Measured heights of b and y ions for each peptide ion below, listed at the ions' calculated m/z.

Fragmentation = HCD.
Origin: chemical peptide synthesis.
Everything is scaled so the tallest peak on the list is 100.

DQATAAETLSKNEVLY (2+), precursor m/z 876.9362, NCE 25
[
680.323: 100 "b13++"
295.165: 65 "y2"
729.857: 40 "b14++"
244.093: 33 "b2"
315.130: 20 "b3"
1458.707: 20 "b14"
786.399: 18 "b15++"
615.802: 16 "b12++"
852.446: 15 "y7"
416.178: 14 "b4"
1359.639: 13 "b13"
558.252: 12 "b6"
1066.578: 11 "y9"
182.081: 10 "y1"
687.294: 10 "b7"
765.414: 10 "y6"
1266.658: 10 "y11"
788.342: 9 "b8"
901.426: 9 "b9"
1195.620: 9 "y10"
965.530: 8 "y8"
1116.553: 8 "b11"
487.215: 7 "b5"
988.458: 6 "b10"
1337.695: 6 "y12"
558.780: 5 "b11++"
394.234: 3 "y3"
1230.596: 3 "b12"
1438.742: 3 "y13"
523.276: 2 "y4"
755.393: 2 "y14++"
]

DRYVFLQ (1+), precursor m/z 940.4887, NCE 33
[
825.462: 100 "y6"
794.420: 39 "b6"
147.076: 33 "y1"
272.135: 33 "b2"
681.336: 26 "b5"
260.160: 24 "y2"
534.267: 14 "b4"
435.199: 13 "b3"
407.229: 11 "y3"
669.361: 1 "y5"
]

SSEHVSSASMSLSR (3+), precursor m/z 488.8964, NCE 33
[
462.267: 100 "y4"
593.308: 27 "y5"
680.340: 24 "y6"
375.235: 22 "y3"
540.241: 21 "b5"
262.151: 16 "y2"
175.119: 14 "y1"
441.173: 14 "b4"
872.374: 9 "b9"
627.273: 8 "b6"
785.342: 8 "b8"
714.305: 7 "b7"
175.071: 2 "b2"
297.157: 2 "y5++"
436.691: 2 "b9++"
751.377: 2 "y7"
925.441: 2 "y9"
231.637: 1 "y4++"
393.175: 1 "b8++"
]

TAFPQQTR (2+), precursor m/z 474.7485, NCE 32
[
629.337: 100 "y5"
315.172: 47 "y5++"
173.092: 26 "b2"
776.405: 24 "y6"
388.706: 15 "y6++"
532.284: 11 "y4"
175.119: 8 "y1"
404.225: 7 "y3"
320.160: 3 "b3"
276.167: 2 "y2"
847.442: 2 "y7"
]

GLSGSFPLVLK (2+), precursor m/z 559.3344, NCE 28
[
947.556: 100 "y9"
569.402: 41 "y5"
171.113: 38 "b2"
860.524: 38 "y8"
716.471: 26 "y6"
803.503: 23 "y7"
260.197: 16 "y2"
258.145: 12 "b3"
147.113: 8 "y1"
474.282: 7 "y9++"
359.265: 5 "y3"
402.198: 3 "b5"
285.205: 2 "y5++"
315.166: 2 "b4"
358.739: 2 "y6++"
402.255: 2 "y7++"
472.349: 2 "y4"
858.472: 2 "b9"
530.824: 1 "y10++"
549.267: 1 "b6"
]